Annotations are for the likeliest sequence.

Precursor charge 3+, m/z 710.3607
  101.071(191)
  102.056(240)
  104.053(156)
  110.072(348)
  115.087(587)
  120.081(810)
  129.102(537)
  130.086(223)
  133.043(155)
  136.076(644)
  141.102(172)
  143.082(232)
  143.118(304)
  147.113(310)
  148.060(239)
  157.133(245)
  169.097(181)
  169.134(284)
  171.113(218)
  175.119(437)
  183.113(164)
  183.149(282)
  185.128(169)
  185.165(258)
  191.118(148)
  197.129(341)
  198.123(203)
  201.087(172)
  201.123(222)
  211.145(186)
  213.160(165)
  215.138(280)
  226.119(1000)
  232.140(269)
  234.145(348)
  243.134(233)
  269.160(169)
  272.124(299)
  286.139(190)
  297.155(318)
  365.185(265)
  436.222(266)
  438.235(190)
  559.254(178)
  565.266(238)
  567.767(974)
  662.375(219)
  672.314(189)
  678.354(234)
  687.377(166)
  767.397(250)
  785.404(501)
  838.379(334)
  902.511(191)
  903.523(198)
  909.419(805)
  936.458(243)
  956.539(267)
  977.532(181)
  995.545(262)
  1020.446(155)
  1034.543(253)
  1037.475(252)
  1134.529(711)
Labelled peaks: immonium Q (101.071), immonium E (102.056), immonium M (104.053), y1-H2O (129.102), y1-NH3 (130.086), immonium C(cam) (133.043), a2 (143.118), y1 (147.113), b2 (171.113), y2 (234.145), int(GDV) (272.124), int(IGD) (286.139), int(PQA) (297.155), y3 (365.185), y4 (436.222), b5-H2O (438.235), y10-NH3++ (559.254), y5 (565.266), y10++ (567.767), y6 (678.354), b8-H2O (767.397), b8 (785.404), y7 (838.379), y8 (909.419), b10-H2O (977.532), b10 (995.545), y9-NH3 (1020.446), y9 (1037.475), y10 (1134.529)
Match: LGIGDVTEPLPQAC[Carbamidomethyl]LEAMSK 0.99
Modifications: carbamidomethylation on C14
Molecular formula: C91H153N23O31S2
Monoisotopic mass: 2128.0544 Da
Bond coverage: 12 of 19
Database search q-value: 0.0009
Observed mass: 2128.060 Da

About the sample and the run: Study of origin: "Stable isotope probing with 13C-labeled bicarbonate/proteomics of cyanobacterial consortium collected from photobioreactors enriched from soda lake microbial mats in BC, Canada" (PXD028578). Sample organism: Phormidium sp. OSCR. Recorded for this sample: material: cell pellet; treatment: 13C-bicarbonate (2% 13C); setting: stirred photobioreactor, 16:8 h light:dark. Protein cleavage by trypsin. Recorded with HCD fragmentation (instrument: Q Exactive).